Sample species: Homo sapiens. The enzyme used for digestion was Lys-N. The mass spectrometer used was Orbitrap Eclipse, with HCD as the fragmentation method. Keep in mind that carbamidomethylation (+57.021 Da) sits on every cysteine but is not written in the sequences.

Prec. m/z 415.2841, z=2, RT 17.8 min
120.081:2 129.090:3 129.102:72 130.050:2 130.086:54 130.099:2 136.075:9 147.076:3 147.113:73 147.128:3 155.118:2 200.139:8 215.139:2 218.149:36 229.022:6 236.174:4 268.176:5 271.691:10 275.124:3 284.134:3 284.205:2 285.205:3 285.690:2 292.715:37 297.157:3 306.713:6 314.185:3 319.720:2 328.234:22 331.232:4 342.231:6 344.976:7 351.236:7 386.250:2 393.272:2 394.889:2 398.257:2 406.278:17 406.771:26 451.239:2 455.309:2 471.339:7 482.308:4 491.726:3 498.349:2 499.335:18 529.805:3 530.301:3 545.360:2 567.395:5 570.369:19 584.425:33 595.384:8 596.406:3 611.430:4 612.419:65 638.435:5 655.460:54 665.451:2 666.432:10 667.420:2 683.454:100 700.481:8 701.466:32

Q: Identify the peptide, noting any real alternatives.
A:
1) KRTLLAK: 99%

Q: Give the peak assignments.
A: 129.102 -> y1-18, 130.086 -> y1-17, 147.113 -> y1, 200.139 -> y2-18, 215.139 -> int TL, 218.149 -> y2, 268.176 -> b2-17, 285.205 -> b2, 306.713 -> b5(2+), 331.232 -> y3, 342.231 -> b6(2+), 351.236 -> y6(2+), 386.250 -> b3, 406.278 -> parent-18(2+), 406.771 -> parent-17(2+), 471.339 -> a4, 482.308 -> b4-17, 499.335 -> b4, 545.360 -> y5, 584.425 -> a5, 612.419 -> b5, 655.460 -> a6, 665.451 -> b6-18, 666.432 -> b6-17, 683.454 -> b6, 701.466 -> y6